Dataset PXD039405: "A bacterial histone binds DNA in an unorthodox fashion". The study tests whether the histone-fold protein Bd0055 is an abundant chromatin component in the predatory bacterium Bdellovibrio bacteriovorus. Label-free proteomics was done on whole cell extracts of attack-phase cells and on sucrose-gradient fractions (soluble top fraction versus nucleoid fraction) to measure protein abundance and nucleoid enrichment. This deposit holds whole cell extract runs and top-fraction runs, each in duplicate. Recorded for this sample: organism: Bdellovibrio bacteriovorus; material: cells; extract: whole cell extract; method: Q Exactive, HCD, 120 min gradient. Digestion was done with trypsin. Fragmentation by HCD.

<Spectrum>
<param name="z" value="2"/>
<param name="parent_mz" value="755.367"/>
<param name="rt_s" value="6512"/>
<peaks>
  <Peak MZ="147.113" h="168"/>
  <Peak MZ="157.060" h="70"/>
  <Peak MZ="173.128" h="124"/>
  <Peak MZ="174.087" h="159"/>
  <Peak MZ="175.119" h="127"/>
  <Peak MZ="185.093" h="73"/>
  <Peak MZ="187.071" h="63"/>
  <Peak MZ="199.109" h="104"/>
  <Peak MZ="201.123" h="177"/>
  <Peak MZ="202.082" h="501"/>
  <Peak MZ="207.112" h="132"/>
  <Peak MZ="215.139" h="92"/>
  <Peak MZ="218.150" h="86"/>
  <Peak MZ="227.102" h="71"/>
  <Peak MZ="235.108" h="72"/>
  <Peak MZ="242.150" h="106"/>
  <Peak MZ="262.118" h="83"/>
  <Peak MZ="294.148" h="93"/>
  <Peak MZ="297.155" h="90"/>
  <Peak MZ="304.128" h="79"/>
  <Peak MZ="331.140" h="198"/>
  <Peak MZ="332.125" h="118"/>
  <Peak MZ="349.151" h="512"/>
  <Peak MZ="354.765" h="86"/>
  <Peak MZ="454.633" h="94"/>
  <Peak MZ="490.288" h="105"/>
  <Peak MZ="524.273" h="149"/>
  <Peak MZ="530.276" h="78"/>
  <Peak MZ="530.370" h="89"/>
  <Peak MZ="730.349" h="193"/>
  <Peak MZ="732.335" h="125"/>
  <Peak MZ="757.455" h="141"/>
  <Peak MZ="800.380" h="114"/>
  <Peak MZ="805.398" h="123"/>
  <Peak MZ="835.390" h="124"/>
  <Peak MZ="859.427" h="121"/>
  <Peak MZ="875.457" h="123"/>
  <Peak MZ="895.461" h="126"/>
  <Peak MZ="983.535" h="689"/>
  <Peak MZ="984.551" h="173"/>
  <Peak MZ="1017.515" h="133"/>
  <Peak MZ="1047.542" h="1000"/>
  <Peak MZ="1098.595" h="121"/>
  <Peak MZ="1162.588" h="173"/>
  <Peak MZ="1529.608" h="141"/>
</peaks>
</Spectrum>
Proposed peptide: NSFNPEM[+15.9949]IAELTK, strong, 90%
Chemical formula: C65H104N16O23S
Share of listed intensity explained: 48%
Bonds covered: 5 of 12
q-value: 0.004
Source protein: Enoyl-CoA hydratase/isomerase family protein (Bd3579, Q6MHG6)
Observed mass: 1508.719 Da
Explained peaks: y1 at 147.113; y4 at 490.288; y9 at 1047.542; y9^2+ at 524.273; b2 at 202.082; b3 at 349.151; y9-CH4SO at 983.535; b3-H2O at 331.140; b3-NH3 at 332.125; a2 at 174.087